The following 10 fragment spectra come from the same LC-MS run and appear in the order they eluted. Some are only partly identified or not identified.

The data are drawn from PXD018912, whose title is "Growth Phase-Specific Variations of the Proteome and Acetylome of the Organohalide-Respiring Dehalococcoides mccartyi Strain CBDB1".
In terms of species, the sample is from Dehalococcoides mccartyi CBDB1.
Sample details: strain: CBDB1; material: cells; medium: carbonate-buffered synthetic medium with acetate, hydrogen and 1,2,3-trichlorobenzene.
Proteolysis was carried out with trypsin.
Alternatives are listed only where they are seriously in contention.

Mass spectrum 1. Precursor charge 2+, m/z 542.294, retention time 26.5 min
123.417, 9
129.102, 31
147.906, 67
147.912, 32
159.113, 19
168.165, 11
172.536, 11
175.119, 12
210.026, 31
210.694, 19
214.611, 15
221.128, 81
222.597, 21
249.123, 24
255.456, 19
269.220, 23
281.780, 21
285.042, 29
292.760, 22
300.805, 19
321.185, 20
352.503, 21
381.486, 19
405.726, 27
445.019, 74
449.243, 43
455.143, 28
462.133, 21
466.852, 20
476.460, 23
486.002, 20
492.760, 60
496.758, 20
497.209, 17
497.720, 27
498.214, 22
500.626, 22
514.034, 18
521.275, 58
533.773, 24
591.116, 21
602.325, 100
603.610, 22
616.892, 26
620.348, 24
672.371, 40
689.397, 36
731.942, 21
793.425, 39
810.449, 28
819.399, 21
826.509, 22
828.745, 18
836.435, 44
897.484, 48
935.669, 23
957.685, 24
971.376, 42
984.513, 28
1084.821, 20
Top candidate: no reliable match
Neutral mass: 1082.573 Da

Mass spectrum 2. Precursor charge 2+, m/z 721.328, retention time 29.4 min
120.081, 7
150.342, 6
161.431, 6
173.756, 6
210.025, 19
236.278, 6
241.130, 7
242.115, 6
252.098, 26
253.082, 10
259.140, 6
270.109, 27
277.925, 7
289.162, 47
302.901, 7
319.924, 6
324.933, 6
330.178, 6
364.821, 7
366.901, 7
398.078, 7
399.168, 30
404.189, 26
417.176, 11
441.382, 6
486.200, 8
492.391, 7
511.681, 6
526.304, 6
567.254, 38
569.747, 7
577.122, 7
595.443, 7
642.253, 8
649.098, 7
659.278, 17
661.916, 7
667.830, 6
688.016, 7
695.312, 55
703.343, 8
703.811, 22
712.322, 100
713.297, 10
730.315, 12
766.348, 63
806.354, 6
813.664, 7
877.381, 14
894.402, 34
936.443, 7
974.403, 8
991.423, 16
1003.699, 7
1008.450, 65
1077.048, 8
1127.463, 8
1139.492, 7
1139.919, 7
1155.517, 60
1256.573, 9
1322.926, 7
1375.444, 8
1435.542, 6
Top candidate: unknown
Neutral mass: 1440.641 Da

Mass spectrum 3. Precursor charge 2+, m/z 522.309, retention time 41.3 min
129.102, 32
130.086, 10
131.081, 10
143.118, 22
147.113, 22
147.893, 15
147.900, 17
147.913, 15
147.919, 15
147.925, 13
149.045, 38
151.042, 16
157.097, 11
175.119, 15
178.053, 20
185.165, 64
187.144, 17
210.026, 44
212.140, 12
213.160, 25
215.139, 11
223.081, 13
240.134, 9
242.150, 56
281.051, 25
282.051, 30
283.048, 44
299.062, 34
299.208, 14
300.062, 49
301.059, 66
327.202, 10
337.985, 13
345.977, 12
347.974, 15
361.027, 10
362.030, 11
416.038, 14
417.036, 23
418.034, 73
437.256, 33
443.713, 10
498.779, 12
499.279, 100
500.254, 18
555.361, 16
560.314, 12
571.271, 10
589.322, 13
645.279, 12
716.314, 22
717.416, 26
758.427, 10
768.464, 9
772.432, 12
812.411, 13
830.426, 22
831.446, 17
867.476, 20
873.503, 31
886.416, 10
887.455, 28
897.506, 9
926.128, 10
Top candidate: GIGVKEAIEK - 75%
Neutral mass: 1042.603 Da
Marked peaks:
m/z 129.102: y1-18
m/z 130.086: y1-17
m/z 143.118: a2
m/z 147.113: y1
m/z 299.208: a4
m/z 327.202: b4
m/z 437.256: y8(2+)
m/z 589.322: y5
m/z 717.416: y6
m/z 768.464: b8
m/z 873.503: y8
m/z 897.506: b9

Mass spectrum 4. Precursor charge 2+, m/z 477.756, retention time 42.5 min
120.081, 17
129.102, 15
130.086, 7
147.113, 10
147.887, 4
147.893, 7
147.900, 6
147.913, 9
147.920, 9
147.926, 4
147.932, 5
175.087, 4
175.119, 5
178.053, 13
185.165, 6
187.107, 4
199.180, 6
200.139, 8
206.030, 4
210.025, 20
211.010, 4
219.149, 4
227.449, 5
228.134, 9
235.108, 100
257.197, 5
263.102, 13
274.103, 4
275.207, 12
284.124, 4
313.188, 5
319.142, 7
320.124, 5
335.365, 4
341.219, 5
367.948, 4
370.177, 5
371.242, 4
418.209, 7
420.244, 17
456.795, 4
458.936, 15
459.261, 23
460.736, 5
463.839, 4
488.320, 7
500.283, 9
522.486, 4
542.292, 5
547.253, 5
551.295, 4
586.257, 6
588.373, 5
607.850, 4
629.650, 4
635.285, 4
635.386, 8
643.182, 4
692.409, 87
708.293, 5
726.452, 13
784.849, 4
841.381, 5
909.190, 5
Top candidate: DFGFNVKK - 95%
Explained intensity: 50% | From protein: Acetyl-CoA synthetase (cbdbA1077, A0A916KMQ7) | Neutral mass: 953.497 Da | Order not fixed by the main ion series: N5-V6
Marked peaks:
m/z 120.081: immonium F
m/z 129.102: y1-18
m/z 130.086: y1-17
m/z 147.113: y1
m/z 235.108: a2
m/z 257.197: y2-18
m/z 263.102: b2
m/z 275.207: y2
m/z 319.142: internal GFN
m/z 320.124: b3
m/z 418.209: internal GFNV
m/z 420.244: y7(2+)
m/z 488.320: y4
m/z 635.386: y5
m/z 692.409: y6

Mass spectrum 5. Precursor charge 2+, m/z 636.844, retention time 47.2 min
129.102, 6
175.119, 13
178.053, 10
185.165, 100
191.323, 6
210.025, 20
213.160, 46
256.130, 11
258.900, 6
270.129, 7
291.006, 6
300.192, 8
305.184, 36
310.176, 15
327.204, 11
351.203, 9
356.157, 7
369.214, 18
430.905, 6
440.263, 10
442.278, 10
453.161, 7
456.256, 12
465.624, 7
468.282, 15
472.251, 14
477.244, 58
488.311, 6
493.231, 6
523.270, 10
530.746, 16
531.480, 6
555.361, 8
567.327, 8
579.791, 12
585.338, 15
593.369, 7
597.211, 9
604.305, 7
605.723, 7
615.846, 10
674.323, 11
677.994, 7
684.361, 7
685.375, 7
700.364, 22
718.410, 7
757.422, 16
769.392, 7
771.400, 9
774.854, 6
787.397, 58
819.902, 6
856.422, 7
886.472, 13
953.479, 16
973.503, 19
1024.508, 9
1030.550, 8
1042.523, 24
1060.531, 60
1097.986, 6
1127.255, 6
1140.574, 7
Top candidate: not identified
Neutral mass: 1271.673 Da

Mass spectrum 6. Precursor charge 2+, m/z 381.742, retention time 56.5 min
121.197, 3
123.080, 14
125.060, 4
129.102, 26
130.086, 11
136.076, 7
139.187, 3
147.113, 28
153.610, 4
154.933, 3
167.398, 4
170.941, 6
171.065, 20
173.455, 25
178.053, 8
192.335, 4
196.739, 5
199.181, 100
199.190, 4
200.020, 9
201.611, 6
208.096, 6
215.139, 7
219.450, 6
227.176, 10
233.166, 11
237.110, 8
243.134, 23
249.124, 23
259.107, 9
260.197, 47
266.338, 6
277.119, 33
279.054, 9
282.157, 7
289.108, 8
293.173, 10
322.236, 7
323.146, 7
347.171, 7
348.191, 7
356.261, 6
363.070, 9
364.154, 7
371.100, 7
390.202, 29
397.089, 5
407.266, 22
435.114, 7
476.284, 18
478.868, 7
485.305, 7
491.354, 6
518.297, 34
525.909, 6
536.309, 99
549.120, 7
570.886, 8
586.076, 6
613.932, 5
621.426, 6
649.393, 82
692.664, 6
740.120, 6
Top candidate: no confident match
Neutral mass: 761.469 Da

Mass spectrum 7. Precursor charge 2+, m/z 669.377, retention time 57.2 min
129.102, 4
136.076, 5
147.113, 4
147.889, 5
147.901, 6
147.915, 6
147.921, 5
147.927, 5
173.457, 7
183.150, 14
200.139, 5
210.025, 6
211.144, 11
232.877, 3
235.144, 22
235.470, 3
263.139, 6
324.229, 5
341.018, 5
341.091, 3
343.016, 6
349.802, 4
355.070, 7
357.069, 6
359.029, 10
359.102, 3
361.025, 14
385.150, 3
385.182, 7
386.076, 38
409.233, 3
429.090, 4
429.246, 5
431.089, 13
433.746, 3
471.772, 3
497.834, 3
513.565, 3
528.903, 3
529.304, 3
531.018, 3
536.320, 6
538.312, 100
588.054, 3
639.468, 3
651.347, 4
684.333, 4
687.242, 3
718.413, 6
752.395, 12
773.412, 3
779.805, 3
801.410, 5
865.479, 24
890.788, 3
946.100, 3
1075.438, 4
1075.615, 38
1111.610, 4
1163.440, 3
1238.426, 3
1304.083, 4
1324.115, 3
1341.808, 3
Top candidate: YVPIITDGGFKK - 95%
Explained intensity: 50% | From protein: IMP dehydrogenase family protein (cbdbA329, A0A916KLT5) | Neutral mass: 1336.739 Da | Order not fixed by the main ion series: Y1-V2, P3-I4, G8-K11
Marked peaks:
m/z 129.102: y1-18
m/z 136.076: immonium Y
m/z 147.113: y1
m/z 183.150: internal PI-28
m/z 211.144: internal PI
m/z 235.144: a2
m/z 263.139: b2
m/z 324.229: internal PII
m/z 529.304: y10-18(2+)
m/z 536.320: y5
m/z 538.312: y10(2+)
m/z 651.347: y6
m/z 752.395: y7
m/z 865.479: y8
m/z 1075.615: y10

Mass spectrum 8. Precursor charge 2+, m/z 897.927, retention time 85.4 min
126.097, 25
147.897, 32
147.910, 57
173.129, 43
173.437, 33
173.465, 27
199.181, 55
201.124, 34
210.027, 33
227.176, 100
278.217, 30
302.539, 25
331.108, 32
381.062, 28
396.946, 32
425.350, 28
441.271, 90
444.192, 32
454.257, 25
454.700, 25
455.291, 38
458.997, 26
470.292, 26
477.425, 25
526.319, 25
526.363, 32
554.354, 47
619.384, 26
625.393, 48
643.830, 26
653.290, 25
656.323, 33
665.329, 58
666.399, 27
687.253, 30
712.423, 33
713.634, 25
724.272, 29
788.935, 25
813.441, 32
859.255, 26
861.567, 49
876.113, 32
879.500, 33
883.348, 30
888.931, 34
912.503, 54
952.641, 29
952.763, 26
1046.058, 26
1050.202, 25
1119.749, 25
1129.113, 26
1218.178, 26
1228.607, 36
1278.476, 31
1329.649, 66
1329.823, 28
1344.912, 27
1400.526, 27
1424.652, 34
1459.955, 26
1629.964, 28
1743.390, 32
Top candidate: LLVDIASAESDNTC[Carbamidomethyl]SLS - 98%
Explained intensity: 29% | From protein: CBS domain protein (cbdbA904, A0A916P4Y4) | Neutral mass: 1793.839 Da | Order not fixed by the main ion series: V3-D4, A8-E9, S10-N12, C14-S17
Marked peaks:
m/z 199.181: a2
m/z 201.124: y2-18
m/z 227.176: b2
m/z 441.271: b4
m/z 526.363: a5
m/z 554.354: b5
m/z 625.393: b6
m/z 712.423: b7
m/z 883.348: y8
m/z 912.503: b9
m/z 1228.607: b12
m/z 1329.649: b13

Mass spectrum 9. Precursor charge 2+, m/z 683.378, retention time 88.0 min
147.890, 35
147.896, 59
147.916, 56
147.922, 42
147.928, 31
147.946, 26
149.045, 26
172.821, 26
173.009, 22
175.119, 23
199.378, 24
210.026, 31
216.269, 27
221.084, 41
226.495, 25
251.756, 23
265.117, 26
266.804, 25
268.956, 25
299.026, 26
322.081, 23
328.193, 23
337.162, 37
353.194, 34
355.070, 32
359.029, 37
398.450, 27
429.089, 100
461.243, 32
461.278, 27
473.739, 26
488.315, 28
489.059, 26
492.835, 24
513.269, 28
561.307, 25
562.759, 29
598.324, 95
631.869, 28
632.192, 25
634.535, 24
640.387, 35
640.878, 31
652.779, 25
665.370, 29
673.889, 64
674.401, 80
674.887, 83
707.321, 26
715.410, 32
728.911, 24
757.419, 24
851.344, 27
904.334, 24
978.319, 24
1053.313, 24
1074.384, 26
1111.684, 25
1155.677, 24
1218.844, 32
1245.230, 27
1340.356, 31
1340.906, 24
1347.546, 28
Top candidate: no reliable match
Neutral mass: 1364.741 Da

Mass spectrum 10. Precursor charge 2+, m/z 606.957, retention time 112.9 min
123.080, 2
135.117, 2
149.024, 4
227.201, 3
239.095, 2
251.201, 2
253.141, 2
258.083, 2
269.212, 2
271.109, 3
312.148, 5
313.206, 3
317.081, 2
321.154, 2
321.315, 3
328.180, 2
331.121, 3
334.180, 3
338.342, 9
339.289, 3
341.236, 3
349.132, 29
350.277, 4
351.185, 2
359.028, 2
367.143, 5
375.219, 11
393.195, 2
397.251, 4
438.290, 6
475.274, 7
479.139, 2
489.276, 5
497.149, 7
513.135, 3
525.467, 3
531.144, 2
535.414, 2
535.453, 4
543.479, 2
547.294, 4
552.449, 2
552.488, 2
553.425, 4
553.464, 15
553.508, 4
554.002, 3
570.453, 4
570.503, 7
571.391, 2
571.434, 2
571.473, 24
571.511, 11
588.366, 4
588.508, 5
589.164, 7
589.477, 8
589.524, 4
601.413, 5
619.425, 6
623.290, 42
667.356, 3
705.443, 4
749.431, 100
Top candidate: unidentified
Neutral mass: 1211.899 Da